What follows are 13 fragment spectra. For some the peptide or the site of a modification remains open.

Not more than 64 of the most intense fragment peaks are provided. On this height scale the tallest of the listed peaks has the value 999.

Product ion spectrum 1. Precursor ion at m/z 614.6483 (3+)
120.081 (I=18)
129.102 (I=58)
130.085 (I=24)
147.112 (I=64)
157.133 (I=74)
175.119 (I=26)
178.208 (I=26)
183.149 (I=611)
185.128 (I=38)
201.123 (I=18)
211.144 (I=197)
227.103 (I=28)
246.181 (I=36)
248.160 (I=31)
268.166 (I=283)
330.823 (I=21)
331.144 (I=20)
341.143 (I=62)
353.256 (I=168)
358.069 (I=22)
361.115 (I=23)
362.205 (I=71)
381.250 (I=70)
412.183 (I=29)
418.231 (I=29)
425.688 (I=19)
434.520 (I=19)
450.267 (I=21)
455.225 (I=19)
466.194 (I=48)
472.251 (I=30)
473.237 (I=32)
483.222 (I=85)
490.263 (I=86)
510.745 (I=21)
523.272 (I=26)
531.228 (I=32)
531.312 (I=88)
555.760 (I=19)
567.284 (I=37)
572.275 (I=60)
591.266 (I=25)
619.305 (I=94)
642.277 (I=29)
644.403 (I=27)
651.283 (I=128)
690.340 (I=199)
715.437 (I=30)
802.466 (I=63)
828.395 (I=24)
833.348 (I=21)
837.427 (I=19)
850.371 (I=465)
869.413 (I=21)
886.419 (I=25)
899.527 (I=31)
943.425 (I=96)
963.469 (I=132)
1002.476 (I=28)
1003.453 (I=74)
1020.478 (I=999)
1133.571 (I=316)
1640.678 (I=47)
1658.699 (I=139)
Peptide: LTM[Oxidation]HTVEDPSAILGDVK, fairly high
PTMs: oxidation on M3; Molecular formula: C79H132N20O28S; Monoisotopic mass: 1840.9241 Da; Cleavages seen: 9 of 16; Protein: Zinc finger protein 254-like (LOC113493017, A0A7E5VE95); Precursor neutral mass: 1840.923 Da
Fragment annotation:
y1-H2O: 129.102
y1-NH3: 130.085
y1: 147.112
y2: 246.181
y4: 418.231
y9^2: 450.267
y5: 531.312
y6: 644.403
y7: 715.437
y8: 802.466
b7: 828.395
y9: 899.527
b8: 943.425

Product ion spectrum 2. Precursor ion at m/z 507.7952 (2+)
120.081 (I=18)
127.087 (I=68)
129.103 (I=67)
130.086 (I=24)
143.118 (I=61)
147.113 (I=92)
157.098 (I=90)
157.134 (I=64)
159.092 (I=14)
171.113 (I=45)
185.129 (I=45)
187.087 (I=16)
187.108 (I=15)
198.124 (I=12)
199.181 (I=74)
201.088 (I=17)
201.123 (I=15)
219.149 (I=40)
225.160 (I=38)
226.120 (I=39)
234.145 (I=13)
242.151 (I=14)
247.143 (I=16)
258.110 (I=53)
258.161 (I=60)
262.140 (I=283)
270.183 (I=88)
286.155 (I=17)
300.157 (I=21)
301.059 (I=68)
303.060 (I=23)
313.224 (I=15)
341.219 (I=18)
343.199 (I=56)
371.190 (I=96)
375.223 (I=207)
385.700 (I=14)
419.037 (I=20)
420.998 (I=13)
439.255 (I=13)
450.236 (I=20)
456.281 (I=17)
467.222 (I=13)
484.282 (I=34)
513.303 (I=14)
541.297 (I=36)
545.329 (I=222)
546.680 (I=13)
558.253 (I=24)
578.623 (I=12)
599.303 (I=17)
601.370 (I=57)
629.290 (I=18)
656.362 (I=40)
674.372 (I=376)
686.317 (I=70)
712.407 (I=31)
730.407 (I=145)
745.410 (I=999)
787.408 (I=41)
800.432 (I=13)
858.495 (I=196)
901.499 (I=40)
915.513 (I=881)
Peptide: VGIAEGIIDK, high
PTMs: none; Molecular formula: C45H79N11O15; Monoisotopic mass: 1013.5757 Da; Cleavages seen: 8 of 9; Protein: Uncharacterized protein LOC113494126 isoform X1 (LOC113494126, A0A7E5VIJ3); Precursor neutral mass: 1013.576 Da
Fragment annotation:
a2: 129.103
y1-NH3: 130.086
internal-GI-CO: 143.118
y1: 147.113
b2: 157.098
internal-IA-CO: 157.134
internal-GI: 171.113
internal-IA: 185.129
internal-AE: 201.088
internal-GIA: 242.151
internal-AEG: 258.110
y2: 262.140
b3: 270.183
internal-EGI: 300.157
a4: 313.224
b4: 341.219
internal-GIAE: 371.190
y3: 375.223
y5: 545.329
y6-H2O: 656.362
y6: 674.372
y7: 745.410
y8: 858.495
y9: 915.513

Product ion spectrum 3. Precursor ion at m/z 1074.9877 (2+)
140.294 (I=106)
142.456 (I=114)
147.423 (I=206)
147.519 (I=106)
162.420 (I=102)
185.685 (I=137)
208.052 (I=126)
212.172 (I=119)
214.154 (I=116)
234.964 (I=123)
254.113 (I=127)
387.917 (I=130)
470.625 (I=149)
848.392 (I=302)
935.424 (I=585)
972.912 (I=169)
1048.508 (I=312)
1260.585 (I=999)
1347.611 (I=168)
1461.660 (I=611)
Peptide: TESPSSVNSPDLSPSPDNYR, fairly high
PTMs: none; Molecular formula: C89H137N25O37; Monoisotopic mass: 2147.9607 Da; Cleavages seen: 6 of 19; Precursor neutral mass: 2147.961 Da
Fragment annotation:
y7: 848.392
y8: 935.424
y9: 1048.508
y11: 1260.585
y12: 1347.611
y13: 1461.660

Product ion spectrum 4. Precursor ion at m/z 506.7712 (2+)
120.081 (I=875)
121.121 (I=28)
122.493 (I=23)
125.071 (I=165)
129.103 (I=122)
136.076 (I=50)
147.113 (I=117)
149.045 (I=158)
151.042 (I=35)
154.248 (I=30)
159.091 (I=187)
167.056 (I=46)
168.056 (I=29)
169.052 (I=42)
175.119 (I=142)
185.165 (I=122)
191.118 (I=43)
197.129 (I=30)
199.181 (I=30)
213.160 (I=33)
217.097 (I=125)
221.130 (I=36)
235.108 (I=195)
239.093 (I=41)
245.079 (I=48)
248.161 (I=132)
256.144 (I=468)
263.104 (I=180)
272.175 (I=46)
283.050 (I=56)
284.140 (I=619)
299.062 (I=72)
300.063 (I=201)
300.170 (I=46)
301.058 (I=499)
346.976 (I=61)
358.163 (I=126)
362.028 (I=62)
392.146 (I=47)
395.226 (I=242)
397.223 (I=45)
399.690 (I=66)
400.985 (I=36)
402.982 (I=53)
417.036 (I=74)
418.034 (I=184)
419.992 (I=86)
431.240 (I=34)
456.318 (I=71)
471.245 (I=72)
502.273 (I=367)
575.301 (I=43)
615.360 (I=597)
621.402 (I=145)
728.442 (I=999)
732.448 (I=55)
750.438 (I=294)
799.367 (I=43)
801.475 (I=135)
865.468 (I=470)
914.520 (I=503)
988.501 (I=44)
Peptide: FDELLFTK, high
PTMs: none; Molecular formula: C49H73N9O14; Monoisotopic mass: 1011.5277 Da; Cleavages seen: 6 of 7; Precursor neutral mass: 1011.528 Da
Fragment annotation:
immonium F: 120.081
y1-H2O: 129.103
y1: 147.113
a2: 235.108
y2: 248.161
b2: 263.104
internal-DEL: 358.163
b3: 392.146
y3: 395.226
internal-DELL: 471.245
y5: 621.402
y6: 750.438
y7: 865.468

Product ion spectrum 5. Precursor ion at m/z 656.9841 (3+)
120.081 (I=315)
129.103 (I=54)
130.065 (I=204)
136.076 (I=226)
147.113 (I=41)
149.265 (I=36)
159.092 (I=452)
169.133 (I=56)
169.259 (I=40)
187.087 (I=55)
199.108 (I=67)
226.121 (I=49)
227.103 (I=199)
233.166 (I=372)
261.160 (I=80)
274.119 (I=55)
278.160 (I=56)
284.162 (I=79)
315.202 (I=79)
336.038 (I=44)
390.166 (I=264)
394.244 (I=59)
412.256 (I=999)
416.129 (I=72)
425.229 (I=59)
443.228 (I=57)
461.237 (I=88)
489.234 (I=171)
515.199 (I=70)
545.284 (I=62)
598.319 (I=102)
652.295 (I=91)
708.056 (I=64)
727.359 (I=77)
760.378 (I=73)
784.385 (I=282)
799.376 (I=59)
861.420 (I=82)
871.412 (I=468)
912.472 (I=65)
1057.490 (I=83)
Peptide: FLPEYVYWSGEGEPPAK, high
PTMs: none; Molecular formula: C95H129N19O27; Monoisotopic mass: 1967.9305 Da; Cleavages seen: 9 of 16; Protein: E3 ubiquitin-protein ligase TRIM33 (LOC113500246, A0A7E5W7Z8); Precursor neutral mass: 1967.930 Da
Fragment annotation:
immonium F: 120.081
y1-H2O: 129.103
immonium Y: 136.076
y1: 147.113
immonium W: 159.092
internal-PE-CO: 199.108
internal-PE: 227.103
a2: 233.166
b2: 261.160
internal-WS: 274.119
y3: 315.202
internal-PEY: 390.166
y4-H2O: 394.244
y4: 412.256
internal-PEYV: 489.234
y6: 598.319
internal-PEYVY: 652.295
y7: 727.359
y8: 784.385
y9: 871.412
y10: 1057.490

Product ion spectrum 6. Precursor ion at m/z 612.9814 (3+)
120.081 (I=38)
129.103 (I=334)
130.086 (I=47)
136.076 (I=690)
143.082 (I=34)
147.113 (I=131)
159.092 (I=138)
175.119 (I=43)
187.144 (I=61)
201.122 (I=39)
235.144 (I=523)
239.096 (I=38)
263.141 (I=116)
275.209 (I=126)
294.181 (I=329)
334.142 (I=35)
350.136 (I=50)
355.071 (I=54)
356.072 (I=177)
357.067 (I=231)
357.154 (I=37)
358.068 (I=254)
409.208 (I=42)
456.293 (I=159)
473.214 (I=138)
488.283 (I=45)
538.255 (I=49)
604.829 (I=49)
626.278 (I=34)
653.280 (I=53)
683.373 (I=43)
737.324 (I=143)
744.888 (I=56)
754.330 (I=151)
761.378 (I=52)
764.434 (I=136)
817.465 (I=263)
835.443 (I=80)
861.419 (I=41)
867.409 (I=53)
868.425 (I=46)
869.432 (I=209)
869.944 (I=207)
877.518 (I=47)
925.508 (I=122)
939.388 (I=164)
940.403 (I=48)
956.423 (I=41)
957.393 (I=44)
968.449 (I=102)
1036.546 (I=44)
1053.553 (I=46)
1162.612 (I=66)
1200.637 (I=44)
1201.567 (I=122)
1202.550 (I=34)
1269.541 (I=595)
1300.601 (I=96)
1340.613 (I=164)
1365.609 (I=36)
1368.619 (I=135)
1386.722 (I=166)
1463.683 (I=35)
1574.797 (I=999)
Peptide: VYSTWFQHDDLAVKK, high
PTMs: none; Molecular formula: C86H125N21O24; Monoisotopic mass: 1835.9206 Da; Cleavages seen: 9 of 14; Protein: Beta-1,3-glucosyltransferase isoform X2 (LOC113508822, A0A7E5X3H9); Precursor neutral mass: 1835.922 Da
Fragment annotation:
immonium F: 120.081
y1-H2O: 129.103
y1-NH3: 130.086
immonium Y: 136.076
y1: 147.113
immonium W: 159.092
a2: 235.144
b2: 263.141
y2: 275.209
y14^2: 869.432
y8: 925.508
y9-NH3: 1036.546
y9: 1053.553
y10: 1200.637
y11: 1386.722
b12: 1463.683
y13: 1574.797

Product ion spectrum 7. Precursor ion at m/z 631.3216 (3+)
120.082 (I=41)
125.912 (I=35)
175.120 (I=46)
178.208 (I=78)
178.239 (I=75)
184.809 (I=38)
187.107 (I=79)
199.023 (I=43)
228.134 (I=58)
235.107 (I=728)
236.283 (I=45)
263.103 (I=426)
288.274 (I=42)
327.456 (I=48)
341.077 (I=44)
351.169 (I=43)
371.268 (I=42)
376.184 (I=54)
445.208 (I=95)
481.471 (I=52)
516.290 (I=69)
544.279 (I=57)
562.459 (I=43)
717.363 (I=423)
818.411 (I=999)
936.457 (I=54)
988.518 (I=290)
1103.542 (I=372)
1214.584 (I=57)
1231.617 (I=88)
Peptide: DFISVVQDGLTSNNNIR, high
PTMs: none; Molecular formula: C80H130N24O29; Monoisotopic mass: 1890.9436 Da; Cleavages seen: 9 of 16; Protein: Dysbindin domain-containing protein 1 (LOC113494257, A0A7E5VJ46); Precursor neutral mass: 1890.943 Da
Fragment annotation:
immonium F: 120.082
y1: 175.120
internal-SV: 187.107
internal-VQ: 228.134
a2: 235.107
b2: 263.103
b3: 376.184
b4-H2O: 445.208
y4: 516.290
b5-H2O: 544.279
y6: 717.363
y7: 818.411
y9: 988.518
y10: 1103.542
y11-NH3: 1214.584
y11: 1231.617

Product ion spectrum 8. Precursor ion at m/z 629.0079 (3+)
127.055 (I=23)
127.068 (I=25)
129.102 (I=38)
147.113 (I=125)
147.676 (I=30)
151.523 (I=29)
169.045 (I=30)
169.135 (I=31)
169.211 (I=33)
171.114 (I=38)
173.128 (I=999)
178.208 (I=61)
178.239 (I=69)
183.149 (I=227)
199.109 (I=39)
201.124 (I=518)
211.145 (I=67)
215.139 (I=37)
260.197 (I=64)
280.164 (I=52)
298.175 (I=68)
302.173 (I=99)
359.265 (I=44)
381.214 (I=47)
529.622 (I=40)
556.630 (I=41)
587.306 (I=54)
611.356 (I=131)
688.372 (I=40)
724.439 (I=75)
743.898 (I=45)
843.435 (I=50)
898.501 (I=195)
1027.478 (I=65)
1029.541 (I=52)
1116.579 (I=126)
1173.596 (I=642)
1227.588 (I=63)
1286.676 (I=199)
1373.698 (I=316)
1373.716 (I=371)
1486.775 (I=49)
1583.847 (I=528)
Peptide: SITPLSLGSMSSLHDVLK, high
PTMs: none; Molecular formula: C82H141N21O27S; Monoisotopic mass: 1884.0026 Da; Cleavages seen: 14 of 17; Precursor neutral mass: 1884.002 Da
Fragment annotation:
y1-H2O: 129.102
y1: 147.113
internal-LG: 171.114
a2: 173.128
internal-PL-CO: 183.149
internal-TP: 199.109
b2: 201.124
internal-PL: 211.145
internal-IT: 215.139
y2: 260.197
internal-PLS-H2O: 280.164
internal-PLS: 298.175
b3: 302.173
y3: 359.265
b4-H2O: 381.214
y11^2: 587.306
y5: 611.356
y6: 724.439
y14^2: 743.898
y8: 898.501
y9: 1029.541
y10: 1116.579
y11: 1173.596
y12: 1286.676
y13: 1373.716
y14: 1486.775
y15: 1583.847

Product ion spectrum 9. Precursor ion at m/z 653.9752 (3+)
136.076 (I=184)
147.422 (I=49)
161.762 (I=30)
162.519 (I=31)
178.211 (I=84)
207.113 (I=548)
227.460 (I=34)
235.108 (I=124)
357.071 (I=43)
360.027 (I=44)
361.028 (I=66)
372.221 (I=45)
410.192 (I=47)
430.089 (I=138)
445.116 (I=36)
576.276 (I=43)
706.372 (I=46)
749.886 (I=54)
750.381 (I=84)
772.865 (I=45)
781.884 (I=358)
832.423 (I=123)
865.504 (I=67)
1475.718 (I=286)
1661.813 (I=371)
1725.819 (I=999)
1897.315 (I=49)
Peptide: SFYSGM[Oxidation]EIDEERKPQK, fairly high
PTMs: oxidation on M6; Molecular formula: C84H130N22O30S; Monoisotopic mass: 1958.9044 Da; Cleavages seen: 4 of 15; Protein: Transmembrane protein 214 (LOC113502830, A0A7E5WJ62); Precursor neutral mass: 1958.904 Da
Fragment annotation:
immonium Y: 136.076
a2: 207.113
b2: 235.108
y3: 372.221
y13-H2O^2: 772.865
y13^2: 781.884
y12: 1475.718
y14-CH4SO: 1661.813
y14: 1725.819

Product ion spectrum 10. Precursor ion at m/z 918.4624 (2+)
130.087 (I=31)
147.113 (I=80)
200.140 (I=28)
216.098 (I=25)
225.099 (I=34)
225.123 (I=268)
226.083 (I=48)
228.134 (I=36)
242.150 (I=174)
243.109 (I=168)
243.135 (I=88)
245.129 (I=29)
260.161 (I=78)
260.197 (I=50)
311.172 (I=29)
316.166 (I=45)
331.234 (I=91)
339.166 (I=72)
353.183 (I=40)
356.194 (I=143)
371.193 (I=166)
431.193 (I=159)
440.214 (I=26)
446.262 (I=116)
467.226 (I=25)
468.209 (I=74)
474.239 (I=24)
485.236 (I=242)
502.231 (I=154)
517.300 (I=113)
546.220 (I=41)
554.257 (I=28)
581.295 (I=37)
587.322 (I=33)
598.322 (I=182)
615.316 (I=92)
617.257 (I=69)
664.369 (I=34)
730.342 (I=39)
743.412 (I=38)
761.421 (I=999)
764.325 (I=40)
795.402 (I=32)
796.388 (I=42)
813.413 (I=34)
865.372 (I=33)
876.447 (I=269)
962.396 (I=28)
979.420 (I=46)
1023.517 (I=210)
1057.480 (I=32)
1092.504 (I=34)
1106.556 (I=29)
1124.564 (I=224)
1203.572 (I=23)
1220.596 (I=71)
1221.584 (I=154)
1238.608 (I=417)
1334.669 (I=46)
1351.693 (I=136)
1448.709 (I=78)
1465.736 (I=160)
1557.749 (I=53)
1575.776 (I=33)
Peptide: [Acetyl]-SIQNLNTFDPFADAIK, high
PTMs: acetylation on the N-terminus; Molecular formula: C83H126N20O27; Monoisotopic mass: 1834.9101 Da; Cleavages seen: 14 of 15; Protein: Eukaryotic translation initiation factor eIF1 (LOC118278568, A0A2H1W5E9); Precursor neutral mass: 1834.910 Da
Fragment annotation:
y1-NH3: 130.087
y1: 147.113
internal-NL-CO: 200.140
internal-NT: 216.098
b2-H2O: 225.123
internal-NL: 228.134
internal-IQ: 242.150
internal-QN: 243.109
b2: 243.135
internal-PF: 245.129
y2: 260.197
internal-PFA: 316.166
y3: 331.234
b3-H2O: 353.183
internal-IQN: 356.194
b3: 371.193
internal-DPFA: 431.193
y4: 446.262
b4-H2O: 467.226
b4-NH3: 468.209
b4: 485.236
internal-PFADA: 502.231
y5: 517.300
b5-NH3: 581.295
b5: 598.322
internal-PFADAI: 615.316
y6: 664.369
y7-H2O: 743.412
y7: 761.421
b7-H2O: 795.402
b7-NH3: 796.388
b7: 813.413
y8: 876.447
y9: 1023.517
y10-H2O: 1106.556
y10: 1124.564
y11-H2O: 1220.596
y11-NH3: 1221.584
y11: 1238.608
y12-NH3: 1334.669
y12: 1351.693
y13-NH3: 1448.709
y13: 1465.736
y14-H2O: 1575.776

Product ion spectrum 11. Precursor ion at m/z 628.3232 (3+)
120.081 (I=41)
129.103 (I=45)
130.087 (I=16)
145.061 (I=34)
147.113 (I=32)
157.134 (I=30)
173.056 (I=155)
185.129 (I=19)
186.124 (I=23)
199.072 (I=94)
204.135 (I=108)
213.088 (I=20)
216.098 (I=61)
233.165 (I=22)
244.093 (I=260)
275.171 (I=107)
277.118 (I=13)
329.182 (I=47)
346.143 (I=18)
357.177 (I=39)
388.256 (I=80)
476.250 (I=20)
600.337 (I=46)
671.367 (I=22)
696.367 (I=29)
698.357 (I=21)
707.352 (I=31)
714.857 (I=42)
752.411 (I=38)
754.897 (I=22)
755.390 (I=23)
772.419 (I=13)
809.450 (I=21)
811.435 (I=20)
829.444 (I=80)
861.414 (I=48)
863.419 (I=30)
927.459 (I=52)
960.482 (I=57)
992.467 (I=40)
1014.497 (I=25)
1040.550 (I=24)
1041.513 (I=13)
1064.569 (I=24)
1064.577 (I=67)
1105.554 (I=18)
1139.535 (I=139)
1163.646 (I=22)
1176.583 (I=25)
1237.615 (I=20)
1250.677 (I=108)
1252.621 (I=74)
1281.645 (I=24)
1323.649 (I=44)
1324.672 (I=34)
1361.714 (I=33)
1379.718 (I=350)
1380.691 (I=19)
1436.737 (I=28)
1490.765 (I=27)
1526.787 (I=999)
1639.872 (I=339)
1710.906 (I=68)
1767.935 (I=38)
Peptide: LDQFGHVVAAAVDAWGAR, very low; else NRSIFETMLPRESSSK picked at isotope +1, very low
The fragments do not clearly separate these candidates.
Precursor neutral mass: 1881.948 Da
Fragment annotation, assuming the first:
immonium F: 120.081
a3: 329.182
b3: 357.177
y15-H2O^2: 754.897
y15-NH3^2: 755.390
b13: 1323.649
y14-H2O: 1361.714
y14: 1379.718
y15: 1526.787

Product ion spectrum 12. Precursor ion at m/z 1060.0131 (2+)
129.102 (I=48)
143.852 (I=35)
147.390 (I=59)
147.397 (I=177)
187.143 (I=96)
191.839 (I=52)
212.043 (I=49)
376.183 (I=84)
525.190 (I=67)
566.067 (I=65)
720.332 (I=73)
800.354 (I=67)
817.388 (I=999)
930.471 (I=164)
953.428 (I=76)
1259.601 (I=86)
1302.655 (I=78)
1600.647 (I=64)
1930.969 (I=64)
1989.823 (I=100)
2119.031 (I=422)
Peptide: TLSGDEEKSELLPTGWNDK, low
Precursor neutral mass: 2118.012 Da
Fragment annotation:
y1-H2O: 129.102
a2: 187.143
y3: 376.183
y6: 720.332
y7-NH3: 800.354
y7: 817.388
y8: 930.471
b12: 1302.655
parent: 2119.031

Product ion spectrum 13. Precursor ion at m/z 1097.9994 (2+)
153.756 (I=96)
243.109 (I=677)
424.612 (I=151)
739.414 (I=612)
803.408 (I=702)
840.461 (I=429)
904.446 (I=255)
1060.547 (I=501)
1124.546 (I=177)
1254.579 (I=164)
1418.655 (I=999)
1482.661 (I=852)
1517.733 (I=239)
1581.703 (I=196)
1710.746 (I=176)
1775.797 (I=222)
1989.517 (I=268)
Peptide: GANIEEVNDEGYTPLM[Oxidation]EAAR, fairly high
PTMs: oxidation on M16; Molecular formula: C91H143N25O36S; Monoisotopic mass: 2193.9848 Da; Cleavages seen: 7 of 19; Precursor neutral mass: 2193.984 Da
Fragment annotation:
b3: 243.109
y7-CH4SO: 739.414
y7: 803.408
y8-CH4SO: 840.461
y8: 904.446
y10-CH4SO: 1060.547
y10: 1124.546
y13-CH4SO: 1418.655
y13: 1482.661
y14: 1581.703
y15: 1710.746
y16-CH4SO: 1775.797

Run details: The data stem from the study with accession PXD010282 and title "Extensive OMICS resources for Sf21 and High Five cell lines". The study covers Spodoptera frugiperda and Trichoplusia ni. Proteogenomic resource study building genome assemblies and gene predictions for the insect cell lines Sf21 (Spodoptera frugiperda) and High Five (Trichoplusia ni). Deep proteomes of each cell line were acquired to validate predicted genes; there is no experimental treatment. Protein digestion was performed with trypsin. Note that fragments of known charge are reported as if singly charged.